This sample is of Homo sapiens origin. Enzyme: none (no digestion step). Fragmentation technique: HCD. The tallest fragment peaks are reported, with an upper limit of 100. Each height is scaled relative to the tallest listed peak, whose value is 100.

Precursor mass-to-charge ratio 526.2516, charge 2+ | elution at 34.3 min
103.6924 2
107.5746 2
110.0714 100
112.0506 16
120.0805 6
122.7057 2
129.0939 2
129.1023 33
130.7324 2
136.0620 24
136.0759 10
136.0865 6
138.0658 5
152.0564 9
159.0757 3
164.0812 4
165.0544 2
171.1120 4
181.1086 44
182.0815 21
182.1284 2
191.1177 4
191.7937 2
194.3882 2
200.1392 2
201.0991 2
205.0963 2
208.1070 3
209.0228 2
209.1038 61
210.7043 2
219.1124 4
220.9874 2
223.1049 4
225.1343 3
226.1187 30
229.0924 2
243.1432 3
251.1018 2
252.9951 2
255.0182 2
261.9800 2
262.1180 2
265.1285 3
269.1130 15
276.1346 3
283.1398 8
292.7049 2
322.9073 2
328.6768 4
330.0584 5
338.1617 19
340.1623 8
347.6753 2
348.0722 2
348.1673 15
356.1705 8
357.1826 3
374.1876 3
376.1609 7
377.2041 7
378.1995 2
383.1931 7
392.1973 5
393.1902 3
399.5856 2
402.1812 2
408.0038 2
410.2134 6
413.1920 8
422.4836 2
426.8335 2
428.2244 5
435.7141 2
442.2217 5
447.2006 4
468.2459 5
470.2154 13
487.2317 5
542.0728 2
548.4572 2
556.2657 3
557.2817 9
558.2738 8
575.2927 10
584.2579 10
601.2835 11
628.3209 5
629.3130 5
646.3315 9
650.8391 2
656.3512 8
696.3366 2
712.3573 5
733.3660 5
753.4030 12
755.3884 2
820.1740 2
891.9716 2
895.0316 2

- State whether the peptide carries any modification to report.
  No, none.

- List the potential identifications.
  HAFGGNKASY [0.99]

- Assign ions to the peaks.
  182.08 (y1); 269.11 (y2); 468.25 (y4); 696.34 (y7); 209.10 (b2); 356.17 (b3); 413.19 (b4); 470.22 (b5); 584.26 (b6); 712.36 (b7); 392.20 (b8++); 435.71 (b9++); 251.10 (y2-H2O); 338.16 (b3-H2O); 347.68 (b7-H2O++); 348.17 (b7-NH3++); 383.19 (b8-H2O++); 181.11 (a2); 442.22 (a5); 556.27 (a6); 159.08 (internal-AS); 191.12 (internal-AF-CO); 200.14 (internal-KA); 205.10 (internal-FG); 219.11 (internal-AF); 229.09 (internal-GGN); 243.14 (internal-NK); 262.12 (internal-FGG); 276.13 (internal-AFG); 376.16 (internal-FGGN); 110.07 (Imm-H); 120.08 (Imm-F); 136.08 (Imm-Y)

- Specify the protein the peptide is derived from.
  ATP-dependent RNA helicase DHX8 (DHX8, Q14562), residues 541 to 550.

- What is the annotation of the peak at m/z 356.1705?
  Ion: b3. m/z: 356.1705. Corresponds to the first 3 residues (HAF), charge 1+.

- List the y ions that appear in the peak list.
  y1, y2, y4 and y7.